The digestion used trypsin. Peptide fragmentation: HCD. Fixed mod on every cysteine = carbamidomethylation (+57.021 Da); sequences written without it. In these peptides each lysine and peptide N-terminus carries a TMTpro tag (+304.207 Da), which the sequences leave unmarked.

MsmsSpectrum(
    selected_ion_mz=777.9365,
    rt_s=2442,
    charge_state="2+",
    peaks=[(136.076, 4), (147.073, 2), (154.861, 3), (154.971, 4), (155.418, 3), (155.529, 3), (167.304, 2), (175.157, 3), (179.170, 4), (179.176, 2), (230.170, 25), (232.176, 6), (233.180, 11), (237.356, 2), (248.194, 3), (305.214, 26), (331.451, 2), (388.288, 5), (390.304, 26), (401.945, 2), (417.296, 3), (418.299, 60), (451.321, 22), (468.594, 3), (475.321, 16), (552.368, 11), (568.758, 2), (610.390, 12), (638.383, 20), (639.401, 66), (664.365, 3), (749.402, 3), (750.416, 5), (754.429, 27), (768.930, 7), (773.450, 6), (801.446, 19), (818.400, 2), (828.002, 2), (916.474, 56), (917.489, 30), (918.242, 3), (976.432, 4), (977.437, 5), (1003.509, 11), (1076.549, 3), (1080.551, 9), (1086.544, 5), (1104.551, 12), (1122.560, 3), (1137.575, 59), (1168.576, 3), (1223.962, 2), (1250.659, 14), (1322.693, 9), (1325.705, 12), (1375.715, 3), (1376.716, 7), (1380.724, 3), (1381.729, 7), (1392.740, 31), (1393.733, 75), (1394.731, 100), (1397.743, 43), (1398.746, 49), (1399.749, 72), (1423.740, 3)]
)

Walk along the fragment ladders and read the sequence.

The precursor ion (m/z 777.9365, charge 2+) has a neutral mass of 1553.858 Da.

The y series goes from the C-terminus, and its starting value is water plus a proton (19.018):
y1 451.321: +432.303 = K(+304.21)
y2 552.368: +101.047 = T
y3 639.401: +87.033 = S
y4 754.429: +115.028 = D
y5 917.489: +163.060 = Y
y6 1080.551: +163.062 = Y
y7 1137.575: +57.024 = G
How far from the last y ion to MH+? 417.29 = L/I with the terminal +304.21

b series, N-terminal end first, starting from the mass of a proton (1.007):
b1 418.299: +417.292 = L/I with the terminal +304.21
b2 475.321: +57.022 = G
b3 638.383: +163.062 = Y
b4 801.446: +163.063 = Y
b5 916.474: +115.028 = D
b6 1003.509: +87.035 = S
b7 1104.551: +101.042 = T
Gap between the last b ion and the whole peptide (MH+, less water): 432.30 = K(+304.21)

The peptide IGYYDSTK is the match, with a theoretical mass of 1553.859 Da. The mass differences alone cannot distinguish L from I.

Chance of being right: 99%
Fragment matches:
immonium Y: 136.076
whole tag: 305.214
a1: 390.304
b1: 418.299
y1: 451.321
b2: 475.321
y2: 552.368
a3: 610.390
b3: 638.383
y3: 639.401
y4: 754.429
prec-H2O²⁺: 768.930
a4: 773.450
b4: 801.446
b5: 916.474
y5: 917.489
b6: 1003.509
y6: 1080.551
b7-H2O: 1086.544
b7: 1104.551
y7: 1137.575